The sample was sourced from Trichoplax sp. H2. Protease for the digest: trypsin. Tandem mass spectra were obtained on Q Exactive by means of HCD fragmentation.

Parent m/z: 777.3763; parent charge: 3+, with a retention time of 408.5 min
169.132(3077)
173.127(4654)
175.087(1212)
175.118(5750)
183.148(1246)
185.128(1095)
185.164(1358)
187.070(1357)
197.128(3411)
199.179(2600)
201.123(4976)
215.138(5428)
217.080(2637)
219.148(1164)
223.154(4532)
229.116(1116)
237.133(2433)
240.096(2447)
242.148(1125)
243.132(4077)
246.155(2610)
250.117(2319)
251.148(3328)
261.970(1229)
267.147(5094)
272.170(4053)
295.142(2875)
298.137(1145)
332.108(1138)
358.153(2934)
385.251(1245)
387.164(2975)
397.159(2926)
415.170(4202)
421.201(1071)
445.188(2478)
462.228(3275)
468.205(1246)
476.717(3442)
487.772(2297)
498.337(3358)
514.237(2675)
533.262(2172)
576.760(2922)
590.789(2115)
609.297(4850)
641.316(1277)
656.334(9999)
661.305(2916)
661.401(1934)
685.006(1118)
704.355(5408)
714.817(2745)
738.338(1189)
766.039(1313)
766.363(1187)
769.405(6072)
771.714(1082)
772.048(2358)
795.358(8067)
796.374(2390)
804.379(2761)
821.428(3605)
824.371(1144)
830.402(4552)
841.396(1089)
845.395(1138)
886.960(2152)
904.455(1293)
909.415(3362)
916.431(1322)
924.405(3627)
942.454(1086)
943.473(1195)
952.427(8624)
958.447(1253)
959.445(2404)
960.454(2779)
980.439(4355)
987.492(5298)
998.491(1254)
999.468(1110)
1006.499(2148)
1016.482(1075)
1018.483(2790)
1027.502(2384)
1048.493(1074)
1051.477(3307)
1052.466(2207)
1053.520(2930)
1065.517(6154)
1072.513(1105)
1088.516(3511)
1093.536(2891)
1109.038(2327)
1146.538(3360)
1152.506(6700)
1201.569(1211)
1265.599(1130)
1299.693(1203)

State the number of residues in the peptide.
A total of 19 residues.

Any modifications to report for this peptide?
Yes. Modification entry: oxidation on M16.

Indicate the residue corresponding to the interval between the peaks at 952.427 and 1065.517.
Taking the difference yields 113.090, in agreement with leucine or isoleucine (L/I), residue mass 113.084.

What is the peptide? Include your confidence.
NYHVFYQILTAADDQM[Oxidation]KEK
How sure: 99%

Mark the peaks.
a(2) (250.12), b(3)-H2O (397.16), b(3) (415.17), b(7)-NH3++ (468.21), b(7)++ (476.72), b(4) (514.24), b(8)++ (533.26), y(10)++ (576.76), b(5) (661.31), y(17)+++ (685.01), precursor-NH3+++ (771.71), precursor-NH3+++ iso1 (772.05), a(6) (796.37), b(6) (824.37), y(7)-CH4SO (845.40), y(7) (909.42), y(8)-CH4SO (916.43), b(7) (952.43), y(8) (980.44), y(17)-NH3++ (1018.48), b(8)-NH3 (1048.49), y(9) (1051.48), b(8) (1065.52), y(10)-CH4SO (1088.52), y(10) (1152.51), y(11) (1265.60)